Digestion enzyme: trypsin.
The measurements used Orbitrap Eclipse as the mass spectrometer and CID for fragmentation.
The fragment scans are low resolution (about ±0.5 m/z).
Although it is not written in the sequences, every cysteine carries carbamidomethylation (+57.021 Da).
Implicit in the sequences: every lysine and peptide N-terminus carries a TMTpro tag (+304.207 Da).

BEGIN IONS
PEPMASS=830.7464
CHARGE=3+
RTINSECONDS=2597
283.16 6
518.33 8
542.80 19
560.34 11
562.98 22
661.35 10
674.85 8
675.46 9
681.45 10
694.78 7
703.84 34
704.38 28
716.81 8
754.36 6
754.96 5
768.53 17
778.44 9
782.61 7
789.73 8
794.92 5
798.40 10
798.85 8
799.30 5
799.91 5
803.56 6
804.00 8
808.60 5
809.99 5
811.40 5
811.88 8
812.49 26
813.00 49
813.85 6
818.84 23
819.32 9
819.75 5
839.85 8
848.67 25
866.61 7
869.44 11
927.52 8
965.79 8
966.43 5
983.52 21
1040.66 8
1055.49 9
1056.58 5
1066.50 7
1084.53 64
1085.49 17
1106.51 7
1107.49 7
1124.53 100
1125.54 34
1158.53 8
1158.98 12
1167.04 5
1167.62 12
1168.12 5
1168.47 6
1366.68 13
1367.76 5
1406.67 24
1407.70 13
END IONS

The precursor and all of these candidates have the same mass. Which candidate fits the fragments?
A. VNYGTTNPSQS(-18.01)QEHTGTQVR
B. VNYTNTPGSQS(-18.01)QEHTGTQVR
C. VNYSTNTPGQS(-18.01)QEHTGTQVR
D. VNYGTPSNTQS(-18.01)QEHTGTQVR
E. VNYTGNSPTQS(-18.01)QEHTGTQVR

Answer: C

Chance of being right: 90%
Fragment annotation: 1124.53 (y10), 1084.53 (b7), 1125.54 (y10 iso1), 703.84 (y13(2+)), 1406.67 (y13), 562.98 (y10(2+)), 983.52 (b6), 542.80 (b7(2+)), 768.53 (b4), 1085.49 (b7 iso1), 1407.70 (y13 iso1), 1366.68 (b10), 1158.98 (b19(2+)), 869.44 (b5), 560.34 (y5), 661.35 (y6), 681.45 (b3), 798.40 (y7), 1055.49 (y9), 965.79 (b15(2+)), 518.33 (b2), 674.85 (b10-18(2+)), 927.52 (y8), 811.88 (y15(2+)), 1066.50 (b7-18), 1107.49 (y10-17), 694.78 (y13-18(2+)), 782.61 (b12(2+)), 1106.51 (y10-18), 754.36 (y14(2+)), 1367.76 (b10 iso1)